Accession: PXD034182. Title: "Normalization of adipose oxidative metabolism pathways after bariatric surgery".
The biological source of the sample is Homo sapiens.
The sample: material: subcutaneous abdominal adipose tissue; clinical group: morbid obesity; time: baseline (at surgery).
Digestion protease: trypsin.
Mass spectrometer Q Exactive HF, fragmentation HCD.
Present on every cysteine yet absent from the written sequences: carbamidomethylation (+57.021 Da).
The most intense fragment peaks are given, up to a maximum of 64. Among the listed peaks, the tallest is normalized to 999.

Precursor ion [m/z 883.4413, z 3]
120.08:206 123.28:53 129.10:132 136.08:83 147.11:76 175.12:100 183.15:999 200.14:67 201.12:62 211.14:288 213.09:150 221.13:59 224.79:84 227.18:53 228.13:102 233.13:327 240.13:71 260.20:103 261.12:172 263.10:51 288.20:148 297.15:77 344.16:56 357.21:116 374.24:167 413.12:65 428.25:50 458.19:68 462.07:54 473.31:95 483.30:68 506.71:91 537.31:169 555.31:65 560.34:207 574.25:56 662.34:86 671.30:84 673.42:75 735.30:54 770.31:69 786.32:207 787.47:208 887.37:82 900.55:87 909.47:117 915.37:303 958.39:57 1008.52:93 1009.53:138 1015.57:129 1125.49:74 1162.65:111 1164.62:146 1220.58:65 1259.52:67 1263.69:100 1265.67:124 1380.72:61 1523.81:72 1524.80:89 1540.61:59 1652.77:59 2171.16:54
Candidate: PLPYLCHDEPYTFDINLSVNLK
Chance of being right: 99%
Mods: only the fixed ones | Matched intensity: 60% | Cleavages seen: 13 of 21 | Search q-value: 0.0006 | From protein: Fumarylacetoacetase (FAH, P16930) | Protein's organism: Homo sapiens | Measured neutral mass: 2647.302 Da
Fragment assignments:
120.08	Imm-F
129.10	y1-18
136.08	Imm-Y
147.11	y1
183.15	a2
200.14	internal IN-28
201.12	internal LS
211.14	b2
228.13	internal IN
233.13	internal PY-28
260.20	y2
261.12	internal PY
263.10	internal FD
357.21	y3-17
374.24	y3
413.12	internal CHD
428.25	internal INLS
473.31	y4
560.34	y5
671.30	internal PYLCH
673.42	y6
786.32	internal PYLCHD
787.47	y7
900.55	y8
1015.57	y9
1125.49	b9
1162.65	y10
1263.69	y11
1523.81	y13
1524.80	y13 13C